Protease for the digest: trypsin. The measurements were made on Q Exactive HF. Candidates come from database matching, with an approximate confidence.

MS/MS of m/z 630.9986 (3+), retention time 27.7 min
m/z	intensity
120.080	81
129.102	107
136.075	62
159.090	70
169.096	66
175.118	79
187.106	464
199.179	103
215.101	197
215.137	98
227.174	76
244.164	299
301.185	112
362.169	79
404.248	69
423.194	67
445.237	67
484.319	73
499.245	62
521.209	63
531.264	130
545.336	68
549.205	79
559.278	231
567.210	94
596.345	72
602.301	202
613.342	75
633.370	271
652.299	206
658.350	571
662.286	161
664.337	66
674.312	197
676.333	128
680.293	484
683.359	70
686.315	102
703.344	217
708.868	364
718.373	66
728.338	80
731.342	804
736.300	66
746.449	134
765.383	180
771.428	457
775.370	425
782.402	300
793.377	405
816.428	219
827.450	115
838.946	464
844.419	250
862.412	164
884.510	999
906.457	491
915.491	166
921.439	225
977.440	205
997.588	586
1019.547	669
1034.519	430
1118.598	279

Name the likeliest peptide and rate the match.
1) DVLEQDGHILIVNSNPK (confidence 99%)

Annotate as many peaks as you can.
y1-H2O at 129.102, a2 at 187.106, b2 at 215.101, y2 at 244.164, internal-DGHI at 423.194, y4 at 445.237, y5 at 559.278, y11++ at 596.345, y6 at 658.350, y13-H2O++ at 708.868, y7 at 771.428, y14++ at 782.402, y15++ at 838.946, y8 at 884.510, y9 at 997.588

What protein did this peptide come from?
Uncharacterized protein (PPAR00522_LOCUS154, A0A7S0YD06, Polytomella parva), residues 126 to 142.

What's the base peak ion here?
That peak, m/z 884.510, is y8: the last 8 residues (LIVNSNPK), charge 1+.